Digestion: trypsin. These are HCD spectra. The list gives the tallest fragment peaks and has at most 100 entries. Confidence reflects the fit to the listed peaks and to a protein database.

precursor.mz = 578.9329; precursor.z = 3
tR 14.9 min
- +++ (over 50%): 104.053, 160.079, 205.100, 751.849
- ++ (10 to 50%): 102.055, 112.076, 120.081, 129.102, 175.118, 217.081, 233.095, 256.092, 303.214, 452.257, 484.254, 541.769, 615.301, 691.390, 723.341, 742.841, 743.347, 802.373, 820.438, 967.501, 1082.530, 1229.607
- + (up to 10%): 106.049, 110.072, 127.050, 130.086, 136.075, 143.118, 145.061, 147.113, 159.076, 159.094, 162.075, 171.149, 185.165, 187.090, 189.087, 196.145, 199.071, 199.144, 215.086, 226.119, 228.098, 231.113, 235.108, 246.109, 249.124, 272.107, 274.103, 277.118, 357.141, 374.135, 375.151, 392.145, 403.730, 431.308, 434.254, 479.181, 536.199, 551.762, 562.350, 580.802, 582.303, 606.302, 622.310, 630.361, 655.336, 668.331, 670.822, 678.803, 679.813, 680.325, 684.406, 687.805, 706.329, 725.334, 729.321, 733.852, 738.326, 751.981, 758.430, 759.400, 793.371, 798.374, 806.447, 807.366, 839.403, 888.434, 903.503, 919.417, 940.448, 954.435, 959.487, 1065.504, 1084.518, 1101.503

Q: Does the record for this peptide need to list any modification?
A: No, nothing to report.

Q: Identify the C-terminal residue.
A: Lysine, symbol K.

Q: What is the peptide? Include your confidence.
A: MTGSEFDFEEMKRK
ID confidence: 99%

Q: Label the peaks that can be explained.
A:
immonium E 102.055
immonium M 104.053
immonium F 120.081
int GS-18 127.050
y1-18 129.102
y1-17 130.086
int GS 145.061
y1 147.113
int TG 159.076
int SE-28 189.087
int SE-18 199.071
a2 205.100
b2-18 215.086
int SE 217.081
int TGS-18 228.098
b2 233.095
int TGS 246.109
int EF-28 249.124
int GSE-18 256.092
b3-18 272.107
int GSE 274.103
int EF 277.118
y2 303.214
int EFD-18 374.135
int TGSE 375.151
int EFD 392.145
y3 431.308
y7^2 484.254
y8^2 541.769
y4 562.350
y9-18^2 606.302
y9^2 615.301
y10-18^2 670.822
y5 691.390
y11^2 723.341
y12-18^2 742.841
y12-18^2+i 743.347
y12^2 751.849
y13-18^2 793.371
y13^2 802.373
y6 820.438
y7 967.501
y8-17 1065.504
y8 1082.530
y9 1229.607

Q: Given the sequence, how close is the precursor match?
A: The m/z calculates to 578.9324, so the error is +0.9 ppm.

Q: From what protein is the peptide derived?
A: Rab GDP dissociation inhibitor beta (GDI2, P50395), residues 424 to 437.

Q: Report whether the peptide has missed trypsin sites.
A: 2, on the C-terminal side of K12 and R13.

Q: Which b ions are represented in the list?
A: b2.